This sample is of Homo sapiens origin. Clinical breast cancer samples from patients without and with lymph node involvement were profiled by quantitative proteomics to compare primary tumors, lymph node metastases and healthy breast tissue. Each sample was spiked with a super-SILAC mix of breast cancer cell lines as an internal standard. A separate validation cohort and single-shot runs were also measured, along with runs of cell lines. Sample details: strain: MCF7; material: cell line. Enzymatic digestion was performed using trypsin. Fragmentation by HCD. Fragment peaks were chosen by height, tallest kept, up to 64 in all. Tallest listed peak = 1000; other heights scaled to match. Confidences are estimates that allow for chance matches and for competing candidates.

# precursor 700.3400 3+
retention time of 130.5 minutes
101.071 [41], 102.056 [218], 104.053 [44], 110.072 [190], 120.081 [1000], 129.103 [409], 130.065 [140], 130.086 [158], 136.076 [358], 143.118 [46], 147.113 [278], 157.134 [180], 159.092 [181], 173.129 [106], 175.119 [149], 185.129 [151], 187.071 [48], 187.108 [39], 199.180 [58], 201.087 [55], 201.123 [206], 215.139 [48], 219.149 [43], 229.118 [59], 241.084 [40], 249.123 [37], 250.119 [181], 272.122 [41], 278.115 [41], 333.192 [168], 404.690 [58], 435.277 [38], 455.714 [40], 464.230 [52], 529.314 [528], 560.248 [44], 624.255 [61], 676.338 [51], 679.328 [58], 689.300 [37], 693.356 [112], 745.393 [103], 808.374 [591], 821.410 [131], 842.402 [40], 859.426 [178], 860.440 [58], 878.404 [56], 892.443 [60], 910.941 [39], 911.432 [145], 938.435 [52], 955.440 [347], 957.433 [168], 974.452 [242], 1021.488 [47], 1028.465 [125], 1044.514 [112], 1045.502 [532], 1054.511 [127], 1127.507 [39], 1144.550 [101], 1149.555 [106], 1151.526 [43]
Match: LAHGWNEFVADNSEPVWK
Assignment confidence: secure
Close rivals: none
Mods: none | Elemental formula: C97H135N25O28 | Precursor mass error: +3.5 ppm | Bond coverage: 11 of 17 | Species: Homo sapiens | Order not shown by the fragments: L1-A2, H3-N6, S13-E14, P15-V16
Annotation: 102.056: imm(E); 110.072: imm(H); 120.081: imm(F); 129.103: y1-H2O+; 130.086: y1-NH3+; 147.113: y1+; 157.134: a2+; 159.092: imm(W); 185.129: b2+; 187.071: int. AD; 333.192: y2+; 404.690: b7++; 529.314: y4+; 679.328: b6+; 745.393: y6+; 808.374: b7+; 842.402: y7-NH3+; 859.426: y7+; 955.440: b8+; 957.433: y8-NH3+; 974.452: y8+; 1028.465: y9-NH3+; 1045.502: y9+; 1054.511: b9+; 1144.550: y10+